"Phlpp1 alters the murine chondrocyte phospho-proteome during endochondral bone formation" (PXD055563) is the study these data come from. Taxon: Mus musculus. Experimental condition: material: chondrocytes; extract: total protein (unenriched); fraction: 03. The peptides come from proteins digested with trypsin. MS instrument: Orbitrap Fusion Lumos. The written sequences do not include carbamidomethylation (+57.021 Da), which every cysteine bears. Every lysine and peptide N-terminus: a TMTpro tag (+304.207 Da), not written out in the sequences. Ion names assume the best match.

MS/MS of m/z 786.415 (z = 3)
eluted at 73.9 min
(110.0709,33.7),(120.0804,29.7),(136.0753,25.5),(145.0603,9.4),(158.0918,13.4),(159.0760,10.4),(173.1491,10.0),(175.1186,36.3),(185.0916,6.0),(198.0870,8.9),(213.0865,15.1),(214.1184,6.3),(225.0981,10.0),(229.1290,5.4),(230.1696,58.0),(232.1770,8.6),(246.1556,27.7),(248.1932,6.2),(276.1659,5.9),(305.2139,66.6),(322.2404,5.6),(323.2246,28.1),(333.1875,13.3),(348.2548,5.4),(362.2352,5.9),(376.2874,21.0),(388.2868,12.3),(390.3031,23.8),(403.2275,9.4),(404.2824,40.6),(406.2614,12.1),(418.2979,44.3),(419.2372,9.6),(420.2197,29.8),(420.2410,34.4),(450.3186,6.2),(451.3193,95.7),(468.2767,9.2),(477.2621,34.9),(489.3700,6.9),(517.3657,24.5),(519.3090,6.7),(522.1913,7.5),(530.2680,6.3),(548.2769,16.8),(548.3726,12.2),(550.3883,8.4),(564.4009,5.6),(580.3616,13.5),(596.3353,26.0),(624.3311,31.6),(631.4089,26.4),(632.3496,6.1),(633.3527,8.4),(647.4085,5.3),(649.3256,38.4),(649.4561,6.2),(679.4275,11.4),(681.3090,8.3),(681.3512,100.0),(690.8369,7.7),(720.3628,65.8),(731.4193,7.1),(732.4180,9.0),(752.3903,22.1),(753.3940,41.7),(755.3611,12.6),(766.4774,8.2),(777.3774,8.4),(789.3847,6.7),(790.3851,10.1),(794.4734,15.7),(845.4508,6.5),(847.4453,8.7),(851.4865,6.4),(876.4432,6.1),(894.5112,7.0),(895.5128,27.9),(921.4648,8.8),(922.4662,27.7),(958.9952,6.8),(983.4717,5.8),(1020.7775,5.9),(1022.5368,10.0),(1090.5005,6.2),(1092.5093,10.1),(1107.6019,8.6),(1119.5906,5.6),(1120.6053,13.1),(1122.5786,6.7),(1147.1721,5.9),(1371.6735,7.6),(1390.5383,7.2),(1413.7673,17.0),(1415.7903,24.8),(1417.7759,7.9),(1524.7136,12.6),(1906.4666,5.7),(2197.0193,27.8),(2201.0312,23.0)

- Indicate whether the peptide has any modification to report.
  No, nothing to report.

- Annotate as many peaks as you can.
  * 110.07 = imm. H
* 136.08 = imm. Y
* 305.21 = cleaved tag
* 390.30 = a1
* 418.30 = b1
* 451.32 = y1
* 489.37 = a2
* 517.37 = b2
* 580.36 = y2
* 631.41 = b3
* 679.43 = y3
* 766.48 = a4
* 794.47 = b4
* 895.51 = b5
* 1107.60 = b7
* 1119.59 = y7

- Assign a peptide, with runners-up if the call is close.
  IVNYTPDMSHSEVEK 99%